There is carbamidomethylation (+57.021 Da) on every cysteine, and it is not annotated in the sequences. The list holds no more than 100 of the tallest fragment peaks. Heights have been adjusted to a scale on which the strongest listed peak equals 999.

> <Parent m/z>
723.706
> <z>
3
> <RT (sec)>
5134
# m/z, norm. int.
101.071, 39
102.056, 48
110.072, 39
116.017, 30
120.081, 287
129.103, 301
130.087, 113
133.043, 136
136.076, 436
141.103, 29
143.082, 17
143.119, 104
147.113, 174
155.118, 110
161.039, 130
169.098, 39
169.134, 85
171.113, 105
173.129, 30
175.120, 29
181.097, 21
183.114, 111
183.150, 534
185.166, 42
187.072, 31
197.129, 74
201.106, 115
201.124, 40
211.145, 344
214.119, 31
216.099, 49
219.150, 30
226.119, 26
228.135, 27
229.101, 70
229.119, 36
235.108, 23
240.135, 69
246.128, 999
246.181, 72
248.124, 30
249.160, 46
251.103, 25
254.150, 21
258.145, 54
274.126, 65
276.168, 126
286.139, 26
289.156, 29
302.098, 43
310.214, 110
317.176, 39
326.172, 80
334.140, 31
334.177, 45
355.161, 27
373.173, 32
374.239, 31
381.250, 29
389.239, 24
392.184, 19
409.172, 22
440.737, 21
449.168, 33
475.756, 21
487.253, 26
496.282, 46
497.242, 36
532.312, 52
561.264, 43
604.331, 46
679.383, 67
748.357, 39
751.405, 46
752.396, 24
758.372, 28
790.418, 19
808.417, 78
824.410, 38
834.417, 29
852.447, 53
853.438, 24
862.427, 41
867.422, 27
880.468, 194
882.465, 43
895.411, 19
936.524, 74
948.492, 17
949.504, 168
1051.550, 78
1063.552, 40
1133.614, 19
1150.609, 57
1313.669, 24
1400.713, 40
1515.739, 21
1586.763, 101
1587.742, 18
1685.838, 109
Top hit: CIPIVADSYVDKEFGTGAVK (prob. 99%)
Mods: only the fixed ones
Formula: C97H153N23O31S
Theoretical neutral mass: 2168.0824 Da
Intensity explained: 64%
Bond coverage: 15 of 19
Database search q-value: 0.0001
From protein: Valine--tRNA ligase (valS, A0AA87NSA3)
Precursor neutral mass: 2168.096 Da
Residues whose order the peaks leave open: C1-I2, P3-I4, G15-T16, G17-A18
Explained peaks: 102.056 -> imm. E; 120.081 -> imm. F; 129.103 -> y(1)-H2O; 130.087 -> y(1)-NH3; 133.043 -> a(1); 136.076 -> imm. Y; 143.119 -> VA-CO internal; 147.113 -> y(1); 171.113 -> VA internal; 183.150 -> IP-CO internal; 187.072 -> AD internal; 211.145 -> IP internal; 216.099 -> GTG internal; 228.135 -> GAV internal; 246.128 -> a(2); 246.181 -> y(2); 251.103 -> SY internal; 258.145 -> y(6)-NH3^2; 274.126 -> b(2); 286.139 -> VAD internal; 310.214 -> PIV internal; 334.140 -> EFG internal; 355.161 -> DKE-H2O internal; 373.173 -> DKE internal; 374.239 -> y(4); 381.250 -> PIVA internal; 532.312 -> y(6); 679.383 -> y(7); 758.372 -> y(14)^2; 790.418 -> y(8)-H2O; 808.417 -> y(8); 834.417 -> y(16)-H2O^2; 936.524 -> y(9); 948.492 -> y(18)^2; 1051.550 -> y(10); 1150.609 -> y(11); 1313.669 -> y(12); 1400.713 -> y(13); 1515.739 -> y(14); 1586.763 -> y(15); 1685.838 -> y(16)

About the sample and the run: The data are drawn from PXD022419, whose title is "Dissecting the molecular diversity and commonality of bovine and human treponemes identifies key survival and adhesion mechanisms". Experimental condition: organism: Treponema sp. T19; material: cell pellet. Proteins were cut into peptides with trypsin. Analysis was carried out on Q Exactive.